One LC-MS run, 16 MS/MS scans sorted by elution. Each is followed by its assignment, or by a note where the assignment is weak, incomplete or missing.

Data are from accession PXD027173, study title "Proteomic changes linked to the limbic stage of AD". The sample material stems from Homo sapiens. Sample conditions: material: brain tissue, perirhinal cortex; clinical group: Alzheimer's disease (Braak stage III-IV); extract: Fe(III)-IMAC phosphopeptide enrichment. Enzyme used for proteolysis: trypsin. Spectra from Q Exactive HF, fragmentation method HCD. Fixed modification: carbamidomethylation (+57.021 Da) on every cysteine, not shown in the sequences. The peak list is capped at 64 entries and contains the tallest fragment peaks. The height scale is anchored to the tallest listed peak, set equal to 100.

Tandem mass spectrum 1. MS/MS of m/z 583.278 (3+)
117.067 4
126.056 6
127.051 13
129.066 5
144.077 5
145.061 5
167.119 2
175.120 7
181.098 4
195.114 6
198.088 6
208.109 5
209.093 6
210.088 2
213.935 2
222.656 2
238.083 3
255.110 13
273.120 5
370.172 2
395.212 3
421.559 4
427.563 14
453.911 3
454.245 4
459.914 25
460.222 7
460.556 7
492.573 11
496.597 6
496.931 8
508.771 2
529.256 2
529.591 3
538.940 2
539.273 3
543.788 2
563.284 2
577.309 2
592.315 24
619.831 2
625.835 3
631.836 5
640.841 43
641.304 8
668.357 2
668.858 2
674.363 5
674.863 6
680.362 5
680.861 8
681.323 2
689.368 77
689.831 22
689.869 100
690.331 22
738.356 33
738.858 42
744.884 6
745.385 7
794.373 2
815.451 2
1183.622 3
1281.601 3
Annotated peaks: 175.120: y1 +R, 222.656: y3^2 +LR, 1281.601: y11, 641.304: y11^2, 689.831: y12^2 +P, 738.356: y13^2 +P, 492.573: y13^3, 145.061: b2 +GS, 273.120: b3 +Q, 370.172: b4 +P, 815.451: y7-H3PO4, 543.788: y10-H3PO4^2, 1183.622: y11-H3PO4, 592.315: y11-H3PO4^2, 640.841: y12-H3PO4^2, 681.323: y12-NH3^2, 689.368: y13-H3PO4^2, 127.051: b2-H2O, 255.110: b3-H2O, 117.067: a2, 167.119: int. PP-CO, 195.114: int. PP, 563.284: int. PPPAAE, 689.869: y13-H3PO4^2 13C, 690.331: y12^2 13C, 738.858: y13^2 13C
Proposed sequence: GSQPPPAAESQSS(ph)LRR (0.45); GSQPPPAAESQS(ph)SLRR (0.35); GSQPPPAAES(ph)QSSLRR (0.20)
The fragments leave the site open.

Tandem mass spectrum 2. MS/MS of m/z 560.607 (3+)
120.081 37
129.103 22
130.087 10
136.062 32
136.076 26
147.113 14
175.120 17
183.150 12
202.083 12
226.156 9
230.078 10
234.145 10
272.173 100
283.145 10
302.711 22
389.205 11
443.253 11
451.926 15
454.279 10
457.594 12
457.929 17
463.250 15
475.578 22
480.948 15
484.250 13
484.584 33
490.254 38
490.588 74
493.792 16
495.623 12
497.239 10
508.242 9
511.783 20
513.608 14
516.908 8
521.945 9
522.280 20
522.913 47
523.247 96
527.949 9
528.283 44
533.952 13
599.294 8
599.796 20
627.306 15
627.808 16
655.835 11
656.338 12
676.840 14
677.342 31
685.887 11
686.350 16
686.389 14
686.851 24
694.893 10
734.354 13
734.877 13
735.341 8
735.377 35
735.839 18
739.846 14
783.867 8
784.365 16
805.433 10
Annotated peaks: 175.120: y1 +R, 272.173: y2 +P, 389.205: y6^2, 735.341: y12^2, 783.867: y13^2 +P, 522.913: y13^3, 454.279: y4-H3PO4, 686.350: y12-H3PO4^2, 734.877: y13-H3PO4^2, 805.433: b8-H3PO4, 655.835: b12-H3PO4^2, 183.150: a2, 527.949: prec-H3PO4^3, 656.338: b12-H3PO4^2 13C, 686.851: y12-H3PO4^2 13C
Proposed sequence: LPGNRPTS(ph)PKIS(ph)PR (0.80); LPGNRPT(ph)SPKIS(ph)PR (0.05)
The fragments leave the site open.

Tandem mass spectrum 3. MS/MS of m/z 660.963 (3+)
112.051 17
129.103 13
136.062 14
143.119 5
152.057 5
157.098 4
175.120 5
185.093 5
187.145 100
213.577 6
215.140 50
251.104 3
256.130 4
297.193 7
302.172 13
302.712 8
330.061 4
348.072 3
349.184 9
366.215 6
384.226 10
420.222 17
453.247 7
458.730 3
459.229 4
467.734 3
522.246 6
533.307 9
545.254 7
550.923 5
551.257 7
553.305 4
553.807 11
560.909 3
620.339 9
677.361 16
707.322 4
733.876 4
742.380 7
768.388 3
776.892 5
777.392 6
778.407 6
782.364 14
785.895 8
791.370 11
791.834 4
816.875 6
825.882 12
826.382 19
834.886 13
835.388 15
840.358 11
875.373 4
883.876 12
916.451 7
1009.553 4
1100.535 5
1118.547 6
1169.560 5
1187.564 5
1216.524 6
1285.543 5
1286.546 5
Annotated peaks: 175.120: y1 +R, 349.184: y3 +SS, 420.222: y4 +A, 533.307: y5 +I, 620.339: y6 +S, 677.361: y7 +G, 778.407: y8 +T, 1216.524: y12, 791.834: y15^2 +AKS(ph), 840.358: y16^2 +P, 883.876: y17^2 +S, 215.140: b2 +TL, 302.172: b3 +S, 467.734: y10-H3PO4^2, 1118.547: y12-H3PO4, 1285.543: y13-H3PO4, 707.322: y14-H3PO4^2, 791.370: y16-H3PO4^2, 834.886: y17-H3PO4^2, 187.145: a2, 157.098: int. SP-CO, 185.093: int. SP, 256.130: int. SPA, 297.193: int. PAK, 384.226: int. SPAK, 835.388: y17-H3PO4^2 13C, 1286.546: y13-H3PO4 13C
Proposed sequence: TLSPAKS(ph)PSSS(ph)TGSIASSR (0.45); TLSPAKS(ph)PSS(ph)STGSIASSR (0.40); TLSPAKS(ph)PS(ph)SSTGSIASSR (0.10)
The fragments leave the site open.

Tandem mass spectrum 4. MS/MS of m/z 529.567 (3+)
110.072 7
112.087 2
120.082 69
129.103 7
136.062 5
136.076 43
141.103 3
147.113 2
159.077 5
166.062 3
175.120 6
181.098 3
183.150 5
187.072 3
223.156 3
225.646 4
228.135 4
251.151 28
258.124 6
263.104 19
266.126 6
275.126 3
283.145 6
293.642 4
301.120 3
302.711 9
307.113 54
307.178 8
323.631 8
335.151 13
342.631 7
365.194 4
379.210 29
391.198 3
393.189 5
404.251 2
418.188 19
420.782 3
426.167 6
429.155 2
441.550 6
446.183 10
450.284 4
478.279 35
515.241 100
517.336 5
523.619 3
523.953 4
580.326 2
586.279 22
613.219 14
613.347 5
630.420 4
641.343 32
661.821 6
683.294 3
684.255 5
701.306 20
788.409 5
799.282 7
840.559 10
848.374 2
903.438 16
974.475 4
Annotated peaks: 175.120: y1 +R, 335.151: y2 +C, 613.219: y4 +PT(ph), 307.113: y4^2, 684.255: y5 +A, 342.631: y5^2, 799.282: y6 +D, 446.183: y10^3, 251.151: b2 +LH, 379.210: b3 +Q, 478.279: b4 +V, 641.343: b5 +Y, 788.409: b6 +F, 903.438: b7 +D, 974.475: b8 +A, 418.188: y3-H3PO4, 515.241: y4-H3PO4, 258.124: y4-H3PO4^2, 586.279: y5-H3PO4, 293.642: y5-H3PO4^2, 701.306: y6-H3PO4, 848.374: y7-H3PO4, 223.156: a2, 450.284: a4, 613.347: a5, 159.077: int. DA-CO, 187.072: int. DA, 228.135: int. QV, 263.104: int. FD, 266.126: int. HQ, 365.194: int. HQV, 391.198: int. QVY, 426.167: int. YFD, 110.072: H immonium, 112.087: R-NH3 immonium, 120.082: F immonium, 136.076: Y immonium
Proposed sequence: LHQVYFDAPT(ph)CR (0.99)

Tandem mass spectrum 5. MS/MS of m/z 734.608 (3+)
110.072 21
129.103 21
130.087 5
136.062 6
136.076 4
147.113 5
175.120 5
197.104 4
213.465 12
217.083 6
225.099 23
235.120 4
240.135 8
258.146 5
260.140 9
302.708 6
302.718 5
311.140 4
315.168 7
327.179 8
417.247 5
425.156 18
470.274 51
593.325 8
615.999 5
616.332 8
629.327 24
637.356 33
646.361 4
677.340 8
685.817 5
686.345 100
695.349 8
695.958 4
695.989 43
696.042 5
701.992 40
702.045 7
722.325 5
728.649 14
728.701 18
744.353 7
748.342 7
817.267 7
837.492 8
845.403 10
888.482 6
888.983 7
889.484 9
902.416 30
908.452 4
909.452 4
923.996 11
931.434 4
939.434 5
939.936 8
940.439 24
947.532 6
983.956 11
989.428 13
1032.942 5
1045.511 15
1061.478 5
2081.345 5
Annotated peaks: 147.113: y1 +K, 417.247: y4 +AQA, 629.327: y6 +PD, 315.168: y6^2, 744.353: y7 +D, 845.403: y8 +T, 1061.478: y10 +SE, 129.103: y1-H2O, 130.087: y1-NH3, 817.267: b7-H3PO4
Proposed sequence: T(ph)WDDDSDPESETDPDAQAK (0.50); TWDDDS(ph)DPESETDPDAQAK (0.35)
The fragments leave the site open.

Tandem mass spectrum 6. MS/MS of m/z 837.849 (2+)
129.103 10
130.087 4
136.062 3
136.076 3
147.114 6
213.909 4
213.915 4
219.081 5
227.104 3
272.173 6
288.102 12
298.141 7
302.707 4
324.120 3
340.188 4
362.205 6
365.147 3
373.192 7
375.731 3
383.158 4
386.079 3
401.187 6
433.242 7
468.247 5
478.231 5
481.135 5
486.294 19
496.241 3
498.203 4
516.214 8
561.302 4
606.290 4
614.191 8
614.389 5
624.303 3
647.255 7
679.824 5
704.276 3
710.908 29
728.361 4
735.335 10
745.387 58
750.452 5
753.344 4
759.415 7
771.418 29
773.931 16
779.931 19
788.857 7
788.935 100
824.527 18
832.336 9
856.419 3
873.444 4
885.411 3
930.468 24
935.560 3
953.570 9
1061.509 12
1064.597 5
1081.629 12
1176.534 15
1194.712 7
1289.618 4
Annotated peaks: 147.114: y1 +K, 362.205: y3 +NT, 433.242: y4 +A, 561.302: y5 +Q, 745.387: y7 +PS, 873.444: y8 +Q, 930.468: y9 +G, 1061.509: y10 +M, 1176.534: y11 +D, 1289.618: y12 +L, 219.081: b2 +SM, 386.079: b3 +S(ph), 614.191: b5 +LD, 129.103: y1-H2O, 130.087: y1-NH3, 728.361: y7-NH3, 856.419: y8-NH3, 679.824: y13-H3PO4^2, 288.102: b3-H3PO4, 401.187: b4-H3PO4, 516.214: b5-H3PO4, 647.255: b6-H3PO4, 704.276: b7-H3PO4, 832.336: b8-H3PO4, 788.857: prec-H3PO4^2
Proposed sequence: SMS(ph)LDMGQPSQANTK (0.98)

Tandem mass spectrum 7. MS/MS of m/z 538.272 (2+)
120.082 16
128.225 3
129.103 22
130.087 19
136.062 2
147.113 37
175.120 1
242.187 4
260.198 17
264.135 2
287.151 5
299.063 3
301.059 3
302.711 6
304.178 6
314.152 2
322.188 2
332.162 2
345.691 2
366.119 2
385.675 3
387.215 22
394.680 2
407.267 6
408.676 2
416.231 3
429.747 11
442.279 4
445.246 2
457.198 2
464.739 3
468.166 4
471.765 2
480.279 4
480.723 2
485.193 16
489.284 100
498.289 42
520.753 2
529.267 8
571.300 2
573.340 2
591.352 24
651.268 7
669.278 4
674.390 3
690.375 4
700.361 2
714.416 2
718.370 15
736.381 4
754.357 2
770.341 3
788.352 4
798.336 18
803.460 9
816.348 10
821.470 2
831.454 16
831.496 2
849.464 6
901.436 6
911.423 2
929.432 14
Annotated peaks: 147.113: y1 +K, 260.198: y2 +L, 407.267: y3 +F, 591.352: y5 +PS, 464.739: y7^2 +RT(ph), 304.178: b2 +FR, 485.193: b3 +T(ph), 669.278: b5 +PS, 816.348: b6 +F, 408.676: b6^2, 929.432: b7 +L, 129.103: y1-H2O, 130.087: y1-NH3, 242.187: y2-H2O, 573.340: y5-H2O, 674.390: y6-H3PO4, 754.357: y6-H2O, 287.151: b2-NH3, 387.215: b3-H3PO4, 468.166: b3-NH3, 571.300: b5-H3PO4, 651.268: b5-H2O, 718.370: b6-H3PO4, 798.336: b6-H2O, 831.454: b7-H3PO4, 911.423: b7-H2O, 416.231: b7-H3PO4^2, 457.198: a3, 788.352: a6, 901.436: a7, 489.284: prec-H3PO4^2, 529.267: prec-H2O^2, 314.152: int. PSF-H2O, 332.162: int. PSF, 445.246: int. PSFL, 120.082: F immonium
Proposed sequence: FRT(ph)PSFLK (0.99)

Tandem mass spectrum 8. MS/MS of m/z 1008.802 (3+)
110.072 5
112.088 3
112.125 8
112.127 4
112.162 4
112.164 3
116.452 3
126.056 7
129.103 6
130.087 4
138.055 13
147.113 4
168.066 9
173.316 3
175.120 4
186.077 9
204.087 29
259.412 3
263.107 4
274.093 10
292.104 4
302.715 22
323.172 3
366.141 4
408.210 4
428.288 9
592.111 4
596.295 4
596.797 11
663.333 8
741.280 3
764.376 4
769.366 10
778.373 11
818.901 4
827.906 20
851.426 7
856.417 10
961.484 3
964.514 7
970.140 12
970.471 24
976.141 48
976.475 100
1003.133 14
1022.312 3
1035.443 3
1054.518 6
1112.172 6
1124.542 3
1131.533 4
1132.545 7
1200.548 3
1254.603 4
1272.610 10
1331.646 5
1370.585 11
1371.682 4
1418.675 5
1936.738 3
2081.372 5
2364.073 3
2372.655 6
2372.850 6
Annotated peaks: 147.113: y1 +K, 408.210: y4 +SSS, 663.333: y7 +PAS, 1370.585: y14, 1131.533: b10, 1331.646: b12 +SI, 1418.675: b13 +S, 778.373: b14^2 +H, 827.906: b15^2 +V, 856.417: b16^2 +G, 961.484: b18^2 +PI, 1054.518: b20^2 +AD, 129.103: y1-H2O, 130.087: y1-NH3, 1272.610: y14-H3PO4, 1371.682: y15-H3PO4, 1200.548: b11-H2O, 769.366: b14-H2O^2, 818.901: b15-H2O^2, 1132.545: b22-H3PO4^2, 976.141: prec-H3PO4^3, 1003.133: prec-NH3^3, 110.072: H immonium, 112.088: R-NH3 immonium, 976.475: prec-H3PO4^3 13C
Proposed sequence: RFPEAPSCSVSISHVGPIADSS(ph)PASSSSK (0.70); RFPEAPSCSVSISHVGPIADS(ph)SPASSSSK (0.20)
The fragments leave the site open.

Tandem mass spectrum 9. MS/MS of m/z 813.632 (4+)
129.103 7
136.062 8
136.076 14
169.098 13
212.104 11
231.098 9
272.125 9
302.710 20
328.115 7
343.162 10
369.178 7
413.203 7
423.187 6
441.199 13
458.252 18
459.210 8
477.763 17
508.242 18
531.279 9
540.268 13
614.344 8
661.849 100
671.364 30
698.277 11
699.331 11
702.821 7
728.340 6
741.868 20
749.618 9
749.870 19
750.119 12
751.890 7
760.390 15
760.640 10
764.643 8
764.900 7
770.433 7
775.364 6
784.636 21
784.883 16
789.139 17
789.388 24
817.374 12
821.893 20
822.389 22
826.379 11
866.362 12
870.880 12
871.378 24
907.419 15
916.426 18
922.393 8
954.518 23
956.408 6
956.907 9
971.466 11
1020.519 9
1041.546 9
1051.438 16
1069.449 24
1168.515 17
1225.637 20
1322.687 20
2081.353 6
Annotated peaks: 458.252: y3 +PWR, 614.344: y5 +GV, 671.364: y6 +G, 770.433: y7 +V, 954.518: y9 +PS, 477.763: y9^2, 1041.546: y10 +S, 1225.637: y12 +PS, 1322.687: y13 +P, 661.849: y13^2, 866.362: b16^2, 751.890: y15-H2O^2, 1020.519: y21-H3PO4^2, 817.374: b16-H3PO4^2, 916.426: b18-H3PO4^2, 956.408: b18-H2O^2, 956.907: b18-NH3^2, 789.139: prec-H3PO4^4, 272.125: int. PSS, 369.178: int. PPSS, 789.388: prec-H3PO4^4 13C
Proposed sequence: GTPVHTPKES(ph)PAGT(ph)PNPTPPSSPSVGGVPWR (0.25); GTPVHT(ph)PKESPAGT(ph)PNPTPPSSPSVGGVPWR (0.15); GT(ph)PVHTPKESPAGT(ph)PNPTPPSSPSVGGVPWR (0.15); GTPVHT(ph)PKES(ph)PAGTPNPTPPSSPSVGGVPWR (0.10)
The fragments leave the site open.

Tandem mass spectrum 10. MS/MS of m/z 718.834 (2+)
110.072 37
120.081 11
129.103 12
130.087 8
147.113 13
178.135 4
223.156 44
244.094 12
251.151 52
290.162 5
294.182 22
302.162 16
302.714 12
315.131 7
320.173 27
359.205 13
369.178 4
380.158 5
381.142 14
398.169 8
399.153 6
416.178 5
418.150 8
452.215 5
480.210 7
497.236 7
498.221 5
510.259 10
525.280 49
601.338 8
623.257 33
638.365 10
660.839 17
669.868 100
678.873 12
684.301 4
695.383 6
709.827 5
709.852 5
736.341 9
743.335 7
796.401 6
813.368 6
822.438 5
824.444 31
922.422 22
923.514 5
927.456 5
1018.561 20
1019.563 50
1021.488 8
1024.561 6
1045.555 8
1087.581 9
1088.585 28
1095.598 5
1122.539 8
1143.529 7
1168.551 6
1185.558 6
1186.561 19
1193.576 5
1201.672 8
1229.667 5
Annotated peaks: 359.205: y3 +PSR, 623.257: y5 +PS(ph), 736.341: y6 +I, 922.422: y7 +W, 1021.488: y8 +V, 1122.539: y9 +T, 1193.576: y10 +A, 244.094: b2 +QD, 315.131: b3 +A, 416.178: b4 +T, 525.280: y5-H3PO4, 638.365: y6-H3PO4, 824.444: y7-H3PO4, 923.514: y8-H3PO4, 1024.561: y9-H3PO4, 1095.598: y10-H3PO4, 398.169: b4-H2O, 399.153: b4-NH3, 497.236: b5-H2O, 498.221: b5-NH3, 684.301: b6-NH3, 796.401: b7-H2O, 709.827: prec-H2O^2
Proposed sequence: QDATVWIPS(ph)PSR (0.99)

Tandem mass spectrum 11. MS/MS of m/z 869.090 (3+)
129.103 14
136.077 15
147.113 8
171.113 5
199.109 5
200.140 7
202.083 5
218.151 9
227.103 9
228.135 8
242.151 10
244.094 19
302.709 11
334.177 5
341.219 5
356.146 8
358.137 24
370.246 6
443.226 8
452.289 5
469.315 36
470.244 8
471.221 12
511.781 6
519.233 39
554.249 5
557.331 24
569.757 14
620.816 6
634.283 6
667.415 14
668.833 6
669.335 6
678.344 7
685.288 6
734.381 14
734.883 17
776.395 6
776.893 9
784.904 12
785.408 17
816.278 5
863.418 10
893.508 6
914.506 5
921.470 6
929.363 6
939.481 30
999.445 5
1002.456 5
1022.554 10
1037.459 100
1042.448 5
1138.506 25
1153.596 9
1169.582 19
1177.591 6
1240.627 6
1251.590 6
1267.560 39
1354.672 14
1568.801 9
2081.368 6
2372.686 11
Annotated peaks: 147.113: y1 +K, 218.151: y2 +A, 557.331: y5 +PEL, 1037.459: y9, 519.233: y9^2, 1138.506: y10 +T, 569.757: y10^2, 1251.590: y11 +L, 370.246: b3 +KLQ, 469.315: b4 +V, 667.415: b6 +PT, 893.508: b8 +PE, 1022.554: b9 +E, 511.781: b9^2, 1153.596: b10 +M, 1240.627: b11 +S, 620.816: b11^2, 1354.672: b12 +N, 734.381: b13^2 +L, 1568.801: b14 +T, 784.904: b14^2, 129.103: y1-H2O, 200.140: y2-H2O, 939.481: y9-H3PO4, 470.244: y9-H3PO4^2, 452.289: b4-NH3, 668.833: b12-H2O^2, 776.395: b14-NH3^2, 863.418: prec-NH3^3, 171.113: int. PT-CO, 199.109: int. PT, 202.083: int. SN, 227.103: int. PE, 228.135: int. QV, 242.151: int. LQ, 341.219: int. LQV, 356.146: int. PEE, 554.249: int. PTPEE, 685.288: int. PTPEEM, 669.335: b12-H2O^2 13C, 734.883: b13^2 13C, 776.893: b14-NH3^2 13C, 785.408: b14^2 13C
Proposed sequence: KLQVPTPEEMSNLTPESS(ph)PELAK (0.75); KLQVPTPEEMSNLTPES(ph)SPELAK (0.20)
The fragments leave the site open.

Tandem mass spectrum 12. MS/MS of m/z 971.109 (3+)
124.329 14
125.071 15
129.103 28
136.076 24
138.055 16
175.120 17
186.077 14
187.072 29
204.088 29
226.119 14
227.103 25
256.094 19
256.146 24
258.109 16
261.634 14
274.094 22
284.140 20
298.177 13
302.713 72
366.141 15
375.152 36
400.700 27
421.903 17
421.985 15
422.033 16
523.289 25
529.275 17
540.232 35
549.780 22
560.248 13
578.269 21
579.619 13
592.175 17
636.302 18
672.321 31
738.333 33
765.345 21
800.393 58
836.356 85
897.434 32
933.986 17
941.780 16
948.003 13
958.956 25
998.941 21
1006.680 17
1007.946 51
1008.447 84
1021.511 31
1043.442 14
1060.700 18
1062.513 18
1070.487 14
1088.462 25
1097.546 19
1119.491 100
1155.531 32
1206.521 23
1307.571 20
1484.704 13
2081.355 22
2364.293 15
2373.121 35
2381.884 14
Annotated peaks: 836.356: y7, 1119.491: y9 +PW, 560.248: y9^2, 1206.521: y10 +S, 1307.571: y11 +T, 738.333: y13^2 +PA, 1007.946: y18^2, 375.152: b4, 672.321: b7 +PLS, 897.434: b9 +PQ, 129.103: y1-H2O, 1021.511: y9-H3PO4, 958.956: y18-H3PO4^2, 998.941: y18-H2O^2, 256.094: b3-H2O, 298.177: int. PLS, 523.289: int. PLSPQ, 540.232: int. PPSEE, 636.302: int. PQPPSE, 1008.447: y18^2 13C
Proposed sequence: DSATPLSPQPPSEEPATSPWPAEQS(ph)PK (0.90)

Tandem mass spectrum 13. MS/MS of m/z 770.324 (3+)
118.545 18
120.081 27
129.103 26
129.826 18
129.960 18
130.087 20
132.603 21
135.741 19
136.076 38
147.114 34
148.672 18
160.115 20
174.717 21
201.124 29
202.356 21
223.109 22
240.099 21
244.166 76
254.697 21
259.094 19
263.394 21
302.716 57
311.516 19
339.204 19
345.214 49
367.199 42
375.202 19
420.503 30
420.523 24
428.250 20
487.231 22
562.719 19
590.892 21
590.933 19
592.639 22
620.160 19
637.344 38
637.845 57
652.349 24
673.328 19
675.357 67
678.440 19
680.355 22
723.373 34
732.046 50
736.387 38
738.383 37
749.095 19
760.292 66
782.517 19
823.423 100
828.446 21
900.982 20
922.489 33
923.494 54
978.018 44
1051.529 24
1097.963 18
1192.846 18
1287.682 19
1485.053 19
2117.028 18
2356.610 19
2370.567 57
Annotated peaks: 147.114: y1 +K, 244.166: y2 +P, 345.214: y3 +T, 736.387: y6 +YEV, 823.423: y7 +S, 922.489: y8 +V, 1051.529: y9 +E, 129.103: y1-H2O, 130.087: y1-NH3, 367.199: b4-H3PO4, 760.292: b7-H3PO4, 136.076: Y immonium
Proposed sequence: S(ph)PLSPDT(ph)PSSEEVSYEVTPK (0.50); SPLS(ph)PDT(ph)PSSEEVSYEVTPK (0.25)
The fragments leave the site open.

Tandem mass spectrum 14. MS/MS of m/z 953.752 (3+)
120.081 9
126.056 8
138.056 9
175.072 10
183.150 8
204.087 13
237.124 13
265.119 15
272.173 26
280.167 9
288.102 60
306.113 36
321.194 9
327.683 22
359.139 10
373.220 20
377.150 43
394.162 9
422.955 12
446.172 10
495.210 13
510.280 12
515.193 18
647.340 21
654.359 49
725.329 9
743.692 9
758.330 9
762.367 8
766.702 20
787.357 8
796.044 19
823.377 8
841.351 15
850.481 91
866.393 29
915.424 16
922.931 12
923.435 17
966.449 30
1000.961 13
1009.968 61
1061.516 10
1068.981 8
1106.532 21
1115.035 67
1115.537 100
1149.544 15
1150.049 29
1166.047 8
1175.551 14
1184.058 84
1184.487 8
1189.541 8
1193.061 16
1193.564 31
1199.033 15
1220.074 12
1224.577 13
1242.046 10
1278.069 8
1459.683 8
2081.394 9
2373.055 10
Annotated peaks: 272.173: y2 +PR, 373.220: y3 +T, 510.280: y4 +H, 647.340: y5 +H, 762.367: y6 +D, 1061.516: y9 +ADI, 1224.577: y10 +Y, 787.357: y13^2 +DSF, 866.393: y15^2 +SA, 922.931: y16^2 +I, 966.449: y17^2 +S, 1009.968: y18^2 +S, 1115.035: y20^2 +PI, 1242.046: y22^2 +SS(ph), 175.072: b2 +SS, 306.113: b3 +M, 377.150: b4 +A, 1000.961: y18-H2O^2, 1106.532: y20-NH3^2, 1149.544: y21-H3PO4^2, 1189.541: y21-H2O^2, 1193.061: y22-H3PO4^2, 288.102: b3-H2O, 359.139: b4-H2O, 446.172: b5-H2O, 120.081: F immonium, 923.435: y16^2 13C, 1115.537: y20^2 13C, 1150.049: y21-H3PO4^2 13C, 1193.564: y22-H3PO4^2 13C
Proposed sequence: SSMASS(ph)PISSISADSFYADIDHHTPR (0.98)

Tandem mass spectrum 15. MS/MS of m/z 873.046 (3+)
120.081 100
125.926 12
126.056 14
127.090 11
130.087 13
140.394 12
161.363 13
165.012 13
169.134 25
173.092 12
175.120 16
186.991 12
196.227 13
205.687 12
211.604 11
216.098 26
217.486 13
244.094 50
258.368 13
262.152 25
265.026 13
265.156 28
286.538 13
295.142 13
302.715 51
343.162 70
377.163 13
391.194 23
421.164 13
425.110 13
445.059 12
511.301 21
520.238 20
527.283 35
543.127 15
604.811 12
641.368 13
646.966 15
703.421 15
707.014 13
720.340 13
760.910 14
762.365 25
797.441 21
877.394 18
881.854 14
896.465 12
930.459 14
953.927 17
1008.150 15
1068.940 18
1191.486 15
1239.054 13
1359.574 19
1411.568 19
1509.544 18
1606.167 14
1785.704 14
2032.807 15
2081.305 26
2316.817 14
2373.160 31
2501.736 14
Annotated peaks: 175.120: y1 +R, 262.152: y2 +S, 391.194: y3 +E, 520.238: y4 +E, 762.365: y6 +EL, 877.394: y7 +D, 244.094: b2 +NE, 343.162: b3 +V, 527.283: b5 +IA, 216.098: a2
Proposed sequence: NEVIAIESGPVGYDS(ph)EDELEESR (0.55); NEVIAIESGPVGY(ph)DSEDELEESR (0.15); NEVIAIES(ph)GPVGYDSEDELEESR (0.15)
The fragments leave the site open.

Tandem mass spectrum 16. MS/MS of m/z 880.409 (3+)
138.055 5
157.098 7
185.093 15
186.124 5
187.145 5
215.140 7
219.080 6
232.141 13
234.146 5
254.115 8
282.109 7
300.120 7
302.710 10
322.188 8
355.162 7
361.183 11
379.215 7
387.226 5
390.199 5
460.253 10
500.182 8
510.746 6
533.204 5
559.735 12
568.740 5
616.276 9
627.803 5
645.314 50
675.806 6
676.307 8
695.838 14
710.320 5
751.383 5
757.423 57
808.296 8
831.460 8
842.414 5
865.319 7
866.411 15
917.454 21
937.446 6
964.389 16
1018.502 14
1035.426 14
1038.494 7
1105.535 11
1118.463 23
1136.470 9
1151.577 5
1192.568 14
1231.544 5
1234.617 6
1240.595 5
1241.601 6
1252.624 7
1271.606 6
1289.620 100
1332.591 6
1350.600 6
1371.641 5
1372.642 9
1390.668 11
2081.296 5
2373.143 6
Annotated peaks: 232.141: y2 +GR, 361.183: y3 +E, 460.253: y4 +V, 757.423: y7 +PSL, 379.215: y7^2, 917.454: y8 +C, 1018.502: y9 +T, 1105.535: y10 +S, 1192.568: y11 +S, 1289.620: y12 +P, 645.314: y12^2, 1390.668: y13 +T, 695.838: y13^2, 300.120: b3 +DPS, 808.296: b7, 865.319: b8 +G, 964.389: b9 +V, 1035.426: b10 +A, 1136.470: b11 +T, 1350.600: b13 +LT, 1271.606: y12-H2O, 282.109: b3-H2O, 500.182: b5-H3PO4, 710.320: b7-H3PO4, 866.411: b9-H3PO4, 937.446: b10-H3PO4, 1038.494: b11-H3PO4, 1118.463: b11-H2O, 1151.577: b12-H3PO4, 1231.544: b12-H2O, 1252.624: b13-H3PO4, 1332.591: b13-H2O, 185.093: a2, 157.098: int. GV, 187.145: int. TL-CO, 215.140: int. TL, 219.080: int. SM, 387.226: int. ATLT, 533.204: int. PSSTC
Proposed sequence: DPSMS(ph)PLGVATLTPSSTCPSLVEGR (0.95)